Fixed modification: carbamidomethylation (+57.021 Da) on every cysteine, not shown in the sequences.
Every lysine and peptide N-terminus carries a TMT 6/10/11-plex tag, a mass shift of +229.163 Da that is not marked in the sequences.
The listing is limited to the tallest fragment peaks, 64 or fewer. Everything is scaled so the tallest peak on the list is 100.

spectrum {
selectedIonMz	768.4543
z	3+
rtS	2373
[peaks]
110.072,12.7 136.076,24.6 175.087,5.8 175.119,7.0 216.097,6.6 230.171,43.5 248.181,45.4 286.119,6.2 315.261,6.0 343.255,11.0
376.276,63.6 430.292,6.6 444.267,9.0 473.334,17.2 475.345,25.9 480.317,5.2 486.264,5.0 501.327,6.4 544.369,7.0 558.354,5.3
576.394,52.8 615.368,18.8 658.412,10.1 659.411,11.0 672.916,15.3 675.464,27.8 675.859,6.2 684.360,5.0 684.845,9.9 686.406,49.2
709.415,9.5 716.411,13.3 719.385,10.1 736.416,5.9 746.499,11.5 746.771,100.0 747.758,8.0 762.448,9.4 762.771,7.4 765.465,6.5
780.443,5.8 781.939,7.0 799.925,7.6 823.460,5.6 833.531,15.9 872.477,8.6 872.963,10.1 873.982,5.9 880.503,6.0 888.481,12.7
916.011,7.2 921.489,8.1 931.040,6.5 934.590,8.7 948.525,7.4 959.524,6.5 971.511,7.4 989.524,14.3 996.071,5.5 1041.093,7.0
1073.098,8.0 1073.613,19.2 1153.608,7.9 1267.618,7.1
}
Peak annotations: 376.276 [y1], 473.334 [y2], 544.369 [y3], 672.916 [y8++], 444.267 [b2], 959.524 [b7], 716.411 [b9++], 780.443 [b10++], 880.503 [b12++], 916.011 [b13++], 762.448 [p-H2O+++], 762.771 [p-NH3+++], 230.171 [intact tag]
What it could be:
1. VDLSTVDKDQSIAPK [0.99]
Monoisotopic mass: 2302.3353 Da; Explained intensity: 23%; Bonds covered: 7 of 14; Source protein: Dolichyl-diphosphooligosaccharide--protein glycosyltransferase subunit 2 (Rpn2, P25235); Precursor neutral mass: 2302.341 Da; Termini: one end was not made by the enzyme; Residues the ladder does not order: V1-D2, L3-D7, K8-D9, S11-I12

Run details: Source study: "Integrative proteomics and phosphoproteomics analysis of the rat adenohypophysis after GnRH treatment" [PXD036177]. Species: Rattus norvegicus. Enzymatic digestion was performed using trypsin. Fragmentation: HCD; instrument: Q Exactive HF.